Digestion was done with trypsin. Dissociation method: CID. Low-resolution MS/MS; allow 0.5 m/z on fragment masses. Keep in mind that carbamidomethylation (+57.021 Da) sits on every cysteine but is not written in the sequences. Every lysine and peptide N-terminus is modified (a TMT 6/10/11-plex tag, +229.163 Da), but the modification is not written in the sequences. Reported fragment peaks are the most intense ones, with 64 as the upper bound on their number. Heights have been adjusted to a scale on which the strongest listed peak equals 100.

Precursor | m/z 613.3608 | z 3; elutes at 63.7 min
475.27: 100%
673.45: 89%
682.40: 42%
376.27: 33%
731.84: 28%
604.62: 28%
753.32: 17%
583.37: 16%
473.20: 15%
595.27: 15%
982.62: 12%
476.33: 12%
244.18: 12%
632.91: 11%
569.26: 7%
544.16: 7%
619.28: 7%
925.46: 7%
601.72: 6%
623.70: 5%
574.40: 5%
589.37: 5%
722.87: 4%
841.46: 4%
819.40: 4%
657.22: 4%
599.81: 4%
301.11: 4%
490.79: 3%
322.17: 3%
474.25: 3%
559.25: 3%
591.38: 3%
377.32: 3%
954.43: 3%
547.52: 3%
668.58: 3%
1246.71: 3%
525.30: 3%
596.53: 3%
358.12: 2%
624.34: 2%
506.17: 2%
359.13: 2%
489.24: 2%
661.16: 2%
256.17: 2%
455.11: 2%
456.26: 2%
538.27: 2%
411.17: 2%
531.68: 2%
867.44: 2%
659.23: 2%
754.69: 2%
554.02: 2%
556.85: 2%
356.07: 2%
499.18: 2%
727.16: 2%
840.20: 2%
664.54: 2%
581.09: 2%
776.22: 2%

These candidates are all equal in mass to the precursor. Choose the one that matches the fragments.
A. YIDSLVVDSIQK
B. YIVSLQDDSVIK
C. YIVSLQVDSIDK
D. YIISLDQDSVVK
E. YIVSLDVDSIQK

D
b and y ions matched to peaks: 3 for A, 3 for B, 3 for C, 8 for D and 3 for E.

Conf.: 99%
Assignments: 376.27 = y1 | 475.27 = y2 | 574.40 = y3 | 506.17 = b2 | 619.28 = b3 | 819.40 = b5 | 589.37 = b8²⁺ | 632.91 = b9²⁺ | 682.40 = b10²⁺ | 731.84 = b11²⁺ | 673.45 = b10-H2O²⁺ | 591.38 = a3 | 377.32 = y1 13C | 476.33 = y2 13C